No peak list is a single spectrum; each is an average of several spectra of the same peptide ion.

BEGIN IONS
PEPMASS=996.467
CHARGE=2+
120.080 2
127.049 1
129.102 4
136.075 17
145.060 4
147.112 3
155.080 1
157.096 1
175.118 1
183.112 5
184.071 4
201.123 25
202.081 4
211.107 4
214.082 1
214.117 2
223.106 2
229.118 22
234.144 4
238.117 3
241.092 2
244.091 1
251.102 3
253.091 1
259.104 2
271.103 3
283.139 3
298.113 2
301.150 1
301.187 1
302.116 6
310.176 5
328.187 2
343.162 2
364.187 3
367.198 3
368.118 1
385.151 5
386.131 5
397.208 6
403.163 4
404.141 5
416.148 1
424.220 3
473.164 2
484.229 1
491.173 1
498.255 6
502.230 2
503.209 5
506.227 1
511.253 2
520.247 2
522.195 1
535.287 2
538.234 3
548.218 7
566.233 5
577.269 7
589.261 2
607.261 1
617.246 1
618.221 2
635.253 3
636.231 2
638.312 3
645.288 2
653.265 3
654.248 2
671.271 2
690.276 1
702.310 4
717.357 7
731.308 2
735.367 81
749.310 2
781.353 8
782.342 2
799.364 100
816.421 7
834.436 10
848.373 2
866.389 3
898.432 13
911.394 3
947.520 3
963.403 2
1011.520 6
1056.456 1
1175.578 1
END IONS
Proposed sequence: EVVGGSSDSYLVPGM(+15.99)TYSK
P(correct): 0.99
Mods: oxidation on M15; Chemical formula: C86H134N20O32S; Bond coverage: 11 of 18; From protein: Corneodesmosin (CDSN, Q15517); Protein positions: 297-315; Taxon: Homo sapiens
Peaks accounted for: {"147.11": "y_1", "234.14": "y_2", "397.21": "y_3", "498.26": "y_4", "645.29": "y_5", "702.31": "y_6", "799.36": "y_7", "898.43": "y_8", "1011.52": "y_9", "229.12": "b_2", "328.19": "b_3", "129.10": "y_1-H2O", "638.31": "y_6-CH4SO", "735.37": "y_7-CH4SO", "781.35": "y_7-H2O", "782.34": "y_7-NH3", "834.44": "y_8-CH4SO", "947.52": "y_9-CH4SO", "211.11": "b_2-H2O", "310.18": "b_3-H2O", "367.20": "b_4-H2O", "424.22": "b_5-H2O", "511.25": "b_6-H2O", "963.40": "b_10-H2O", "201.12": "a_2", "127.05": "int. GS-H2O", "145.06": "int. GS", "155.08": "int. PG", "157.10": "int. VG", "184.07": "int. GGS-H2O", "202.08": "int. GGS", "214.12": "int. VGG", "223.11": "int. SY-CO", "251.10": "int. SY", "301.15": "int. VGGS", "302.12": "int. PGM(+15.99)", "364.19": "int. SYL", "403.16": "int. PGM(+15.99)T", "566.23": "int. PGM(+15.99)TY", "653.27": "int. PGM(+15.99)TYS", "136.08": "imm. Y"}

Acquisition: Source organism: Homo sapiens. For these spectra the fragmentation method was HCD.